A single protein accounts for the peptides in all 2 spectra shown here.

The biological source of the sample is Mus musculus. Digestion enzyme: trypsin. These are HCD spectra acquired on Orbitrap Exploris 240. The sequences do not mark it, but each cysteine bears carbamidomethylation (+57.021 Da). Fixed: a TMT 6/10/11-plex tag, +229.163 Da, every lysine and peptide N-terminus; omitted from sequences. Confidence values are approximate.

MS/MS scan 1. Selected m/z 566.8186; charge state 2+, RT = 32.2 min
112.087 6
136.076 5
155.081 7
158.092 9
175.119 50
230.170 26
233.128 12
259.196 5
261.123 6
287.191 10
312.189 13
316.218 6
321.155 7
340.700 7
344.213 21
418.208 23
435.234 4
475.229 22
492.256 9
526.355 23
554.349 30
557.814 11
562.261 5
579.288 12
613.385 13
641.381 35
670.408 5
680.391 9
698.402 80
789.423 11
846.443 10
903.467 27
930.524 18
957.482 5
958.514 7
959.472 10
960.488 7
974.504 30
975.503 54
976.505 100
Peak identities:
175.12	y1+ +R
435.23	y3+ +PY
492.26	y4+ +G
579.29	y5+ +S
789.42	y7+ +PL
846.44	y8+ +G
287.19	b1+ +G
344.21	b2+ +G
554.35	b4+ +PL
641.38	b5+ +S
698.40	b6+ +G
958.51	b8+ +PY
158.09	y1-NH3+
321.16	y2-NH3+
418.21	y3-NH3+
475.23	y4-NH3+
562.26	y5-NH3+
680.39	b6-H2O+
259.20	a1+
316.22	a2+
526.36	a4+
613.39	a5+
670.41	a6+
930.52	a8+
557.81	precursor-H2O++
155.08	int(GP)
233.13	int(PY-CO)
261.12	int(PY)
112.09	R-NH3 immonium
136.08	Y immonium
230.17	intact tag
ID: GGPLSGPYR
Estimated probability: 0.99

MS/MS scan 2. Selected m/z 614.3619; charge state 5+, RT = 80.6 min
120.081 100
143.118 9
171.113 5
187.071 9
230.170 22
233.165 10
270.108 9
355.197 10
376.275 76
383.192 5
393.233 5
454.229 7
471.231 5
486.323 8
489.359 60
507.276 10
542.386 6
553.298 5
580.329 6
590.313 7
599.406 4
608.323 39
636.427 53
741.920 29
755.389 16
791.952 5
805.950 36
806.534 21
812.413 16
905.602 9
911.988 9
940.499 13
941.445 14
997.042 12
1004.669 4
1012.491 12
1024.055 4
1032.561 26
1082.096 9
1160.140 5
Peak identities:
376.28	y1+ +K
489.36	y2+ +L
636.43	y3+ +F
806.53	y5+ +GI
905.60	y6+ +V
1004.67	y7+ +V
393.23	b1+ +Y
507.28	b2+ +N
608.32	b3+ +T
755.39	b4+ +F
812.41	b5+ +G
1012.49	b7+ +EA
741.92	b9++ +LK
805.95	b10++ +Q
911.99	b12++ +PD
940.50	b13++ +G
997.04	b14++ +I
1032.56	b15++ +A
1082.10	b16++ +V
1160.14	b18++ +VG
590.31	b3-H2O+
1024.06	b15-NH3++
580.33	a3+
143.12	int(GI-CO)
171.11	int(GI)
187.07	int(GE)
270.11	int(PDG)
383.19	int(PDGI)
454.23	int(PDGIA)
486.32	int(KQ)
542.39	int(ALK)
553.30	int(PDGIAV)
599.41	int(LKQ)
120.08	F immonium
230.17	intact tag
ID: YNTFGEALKQPDGIAVVGIFLK
Estimated probability: 0.99

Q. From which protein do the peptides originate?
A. Carbonic anhydrase 3 (Ca3, P16015).

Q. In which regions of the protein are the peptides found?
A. GGPLSGPYR (81-89), YNTFGEALKQPDGIAVVGIFLK (127-148).

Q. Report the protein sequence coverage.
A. Coverage by residue: 31 of 260 (12%).